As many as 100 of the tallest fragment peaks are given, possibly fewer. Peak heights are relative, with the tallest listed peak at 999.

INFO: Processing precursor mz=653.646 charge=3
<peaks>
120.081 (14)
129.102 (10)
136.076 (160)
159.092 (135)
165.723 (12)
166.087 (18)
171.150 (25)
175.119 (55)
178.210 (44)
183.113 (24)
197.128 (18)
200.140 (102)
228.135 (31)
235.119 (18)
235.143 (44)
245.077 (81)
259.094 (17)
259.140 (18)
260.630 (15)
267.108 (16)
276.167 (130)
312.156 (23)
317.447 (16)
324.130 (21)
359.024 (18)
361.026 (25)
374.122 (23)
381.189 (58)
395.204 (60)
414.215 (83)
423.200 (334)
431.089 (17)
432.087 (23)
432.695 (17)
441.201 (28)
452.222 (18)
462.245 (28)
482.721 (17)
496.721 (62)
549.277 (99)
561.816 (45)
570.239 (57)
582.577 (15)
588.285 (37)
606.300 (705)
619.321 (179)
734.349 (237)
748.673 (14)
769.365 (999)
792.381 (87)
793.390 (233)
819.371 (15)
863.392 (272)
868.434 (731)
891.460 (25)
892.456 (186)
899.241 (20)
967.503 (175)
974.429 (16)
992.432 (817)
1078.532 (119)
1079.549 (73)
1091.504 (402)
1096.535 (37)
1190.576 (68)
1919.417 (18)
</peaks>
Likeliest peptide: HEGVPVDEEVVYGSWTR 0.99
Modified residues: none
Calculated monoisotopic mass: 1957.9170 Da
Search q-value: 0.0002
Measured neutral mass: 1957.916 Da
Residues whose order the peaks leave open: H1-E2
Peak assignments: 136.08 is Imm-Y, 159.09 is Imm-W, 175.12 is y1, 197.13 is internal VP, 245.08 is internal DE, 259.09 is internal EE, 259.14 is y2-NH3, 260.63 is b5++, 267.11 is b2, 276.17 is y2, 312.16 is internal PVD, 324.13 is b3, 374.12 is internal DEE, 395.20 is a4, 423.20 is b4, 441.20 is internal PVDE, 462.25 is y3, 496.72 is b9++, 549.28 is y4, 570.24 is internal PVDEE, 588.29 is y5-H2O, 606.30 is y5, 619.32 is b6, 734.35 is b7, 769.37 is y6, 863.39 is b8, 868.43 is y7, 967.50 is y8, 974.43 is b9-H2O, 992.43 is b9, 1078.53 is y9-H2O, 1091.50 is b10, 1096.54 is y9, 1190.58 is b11

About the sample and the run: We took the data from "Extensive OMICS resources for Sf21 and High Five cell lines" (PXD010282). Organisms in this study: Spodoptera frugiperda and Trichoplusia ni. Enzyme used for proteolysis: trypsin. The peak lists were processed by MaxQuant, which moves fragments of known charge to their 1+ m/z.